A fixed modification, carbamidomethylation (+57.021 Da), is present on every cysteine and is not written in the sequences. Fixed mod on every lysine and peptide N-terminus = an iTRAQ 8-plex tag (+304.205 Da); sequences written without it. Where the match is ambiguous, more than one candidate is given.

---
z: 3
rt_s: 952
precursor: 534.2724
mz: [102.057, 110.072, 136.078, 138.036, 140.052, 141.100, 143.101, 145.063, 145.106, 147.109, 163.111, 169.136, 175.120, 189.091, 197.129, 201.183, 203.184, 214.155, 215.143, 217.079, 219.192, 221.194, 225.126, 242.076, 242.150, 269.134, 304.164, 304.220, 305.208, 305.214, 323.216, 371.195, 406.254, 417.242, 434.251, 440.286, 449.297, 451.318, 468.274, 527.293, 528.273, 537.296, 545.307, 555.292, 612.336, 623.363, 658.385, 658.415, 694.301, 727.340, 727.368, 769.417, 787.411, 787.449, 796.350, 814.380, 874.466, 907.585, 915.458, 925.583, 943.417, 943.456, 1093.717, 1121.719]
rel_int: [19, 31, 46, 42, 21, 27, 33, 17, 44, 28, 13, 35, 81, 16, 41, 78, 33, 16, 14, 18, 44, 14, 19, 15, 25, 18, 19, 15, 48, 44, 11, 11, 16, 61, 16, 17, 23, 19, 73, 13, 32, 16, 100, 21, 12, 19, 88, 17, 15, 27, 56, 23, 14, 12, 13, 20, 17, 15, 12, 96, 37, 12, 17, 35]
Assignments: 175.120 is y1 +R, 304.164 is y2 +E, 417.242 is y3 +L, 545.307 is y4 +Q, 658.385 is y5 +L, 874.466 is y7 +SE, 468.274 is b1 +Y, 612.336 is b3 +SG, 727.368 is b4 +D, 814.380 is b5 +S, 943.417 is b6 +E, 527.293 is y4-H2O, 769.417 is y6-H2O, 537.296 is b2-H2O, 440.286 is a1, 528.273 is p-H2O+++, 371.195 is internal ELQ, 102.057 is immonium E, 136.078 is immonium Y, 305.214 is intact tag
Peptide matches:
* YSGDSELQLER, confident
Formula: C61[13C]7H109N18[15N]O25 | Order not shown by the fragments: S2-G3

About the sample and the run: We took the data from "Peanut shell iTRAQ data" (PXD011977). Origin (species): Arachis hypogaea. Recorded for this sample: run type: fraction series; material: shell; extract: high-pH reversed-phase peptide fraction; itraq channels: mixed treatment conditions. Cleavage enzyme: trypsin. Measured on TripleTOF 5600.